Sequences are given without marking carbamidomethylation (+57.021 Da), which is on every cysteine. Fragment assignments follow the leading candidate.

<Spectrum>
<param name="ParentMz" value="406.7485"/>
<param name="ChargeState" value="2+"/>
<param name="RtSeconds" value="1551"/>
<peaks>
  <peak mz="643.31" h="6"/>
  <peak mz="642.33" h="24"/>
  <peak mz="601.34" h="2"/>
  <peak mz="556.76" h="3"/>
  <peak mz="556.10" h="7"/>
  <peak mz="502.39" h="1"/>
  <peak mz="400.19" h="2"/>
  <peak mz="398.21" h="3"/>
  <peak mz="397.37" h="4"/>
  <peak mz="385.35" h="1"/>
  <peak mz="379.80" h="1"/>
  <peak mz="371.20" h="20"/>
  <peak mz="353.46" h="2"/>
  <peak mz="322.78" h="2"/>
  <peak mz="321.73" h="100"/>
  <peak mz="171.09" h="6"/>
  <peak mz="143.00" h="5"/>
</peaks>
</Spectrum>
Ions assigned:
642.33: y6
321.73: y6^2+
171.09: b2 +GL
143.00: a2
643.31: y6 13C
Candidates, best first:
- GLPVEGLK (toss-up, 60%)
Measured neutral mass: 811.482 Da

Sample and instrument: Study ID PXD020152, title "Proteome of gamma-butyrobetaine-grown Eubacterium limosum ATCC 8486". Sampled organism(s): Eubacterium limosum. The sample: strain: ATCC 8486; genome: CP019962.1; material: cells; treatment: gamma-butyrobetaine as growth substrate; dose: 50 mM; medium: defined anaerobic low salt medium. The digesting enzyme was trypsin. The measurements were made on Orbitrap Fusion. Fragment tolerance: 0.5 m/z.